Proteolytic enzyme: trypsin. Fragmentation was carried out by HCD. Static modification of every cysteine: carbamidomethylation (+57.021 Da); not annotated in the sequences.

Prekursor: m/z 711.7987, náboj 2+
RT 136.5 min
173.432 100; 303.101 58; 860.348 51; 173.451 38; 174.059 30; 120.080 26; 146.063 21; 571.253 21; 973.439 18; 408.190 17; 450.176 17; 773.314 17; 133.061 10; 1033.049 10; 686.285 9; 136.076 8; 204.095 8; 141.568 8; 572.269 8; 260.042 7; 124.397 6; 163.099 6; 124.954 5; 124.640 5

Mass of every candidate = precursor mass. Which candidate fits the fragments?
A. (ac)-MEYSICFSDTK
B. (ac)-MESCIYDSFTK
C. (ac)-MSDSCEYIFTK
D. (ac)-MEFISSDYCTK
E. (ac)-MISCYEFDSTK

Candidate D.

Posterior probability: 99%
Annotation: 303.101 is b2+; 860.348 is y7+; 174.059 is b1+; 120.080 is imm(F); 146.063 is a1+; 571.253 is y4+; 973.439 is y8+; 408.190 is y3+; 450.176 is b3+; 773.314 is y6+; 686.285 is y5+; 136.076 is imm(Y)